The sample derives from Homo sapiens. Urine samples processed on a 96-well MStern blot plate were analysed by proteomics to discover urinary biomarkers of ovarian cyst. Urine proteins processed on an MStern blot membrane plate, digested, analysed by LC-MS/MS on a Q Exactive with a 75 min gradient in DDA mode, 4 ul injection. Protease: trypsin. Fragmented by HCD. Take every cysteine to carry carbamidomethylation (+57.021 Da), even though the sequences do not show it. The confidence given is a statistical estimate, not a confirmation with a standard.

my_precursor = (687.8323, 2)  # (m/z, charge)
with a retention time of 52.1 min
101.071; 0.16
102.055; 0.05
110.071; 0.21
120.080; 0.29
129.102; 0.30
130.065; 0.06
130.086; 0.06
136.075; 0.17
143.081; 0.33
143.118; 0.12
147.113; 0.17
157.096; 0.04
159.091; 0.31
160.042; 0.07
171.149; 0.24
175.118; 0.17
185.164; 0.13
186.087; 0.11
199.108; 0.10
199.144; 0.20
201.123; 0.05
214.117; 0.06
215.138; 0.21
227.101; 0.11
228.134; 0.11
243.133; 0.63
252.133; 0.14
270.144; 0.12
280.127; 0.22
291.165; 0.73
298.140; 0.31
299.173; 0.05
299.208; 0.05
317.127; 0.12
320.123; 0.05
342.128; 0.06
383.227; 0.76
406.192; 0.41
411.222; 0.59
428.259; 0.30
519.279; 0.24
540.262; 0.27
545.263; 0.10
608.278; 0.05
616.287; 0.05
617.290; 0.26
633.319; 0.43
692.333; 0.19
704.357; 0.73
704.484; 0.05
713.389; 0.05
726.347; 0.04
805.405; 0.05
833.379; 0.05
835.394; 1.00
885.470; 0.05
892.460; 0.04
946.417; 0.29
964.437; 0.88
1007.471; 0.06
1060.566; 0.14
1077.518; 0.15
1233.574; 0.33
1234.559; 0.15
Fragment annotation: y1 +K at 147.113, y3 +GS at 291.165, y4 +D at 406.192, y5 +L at 519.279, y6 +N at 633.319, y7 +A at 704.357, y8 +M at 835.394, y9 +E at 964.437, y10 +I at 1077.518, b3 +[Gln->pyro-Glu]-QSV at 298.140, b4 +I at 411.222, b5 +E at 540.262, y1-H2O at 129.102, y1-NH3 at 130.086, y6-NH3 at 616.287, y9-H2O at 946.417, b3-H2O at 280.127, a3 at 270.144, a4 at 383.227, internal-AN at 186.087, internal-IE-CO at 215.138, internal-NL at 228.134, internal-IE at 243.133, internal-ANL at 299.173, internal-MAN at 317.127, immonium Q at 101.071, immonium E at 102.055
Putative peptide: [Gln->pyro-Glu]-QSVIEMANLDGSK (prob. 0.99)
Mods: cyclisation to pyroglutamate on the N-terminus; Molecular formula: C57H95N15O22S; Theoretical neutral mass: 1373.6497 Da; Precursor mass error: +0.3 ppm; Explained intensity: 65%; Protein match: Pro-epidermal growth factor (EGF, P01133); Residues: 663-675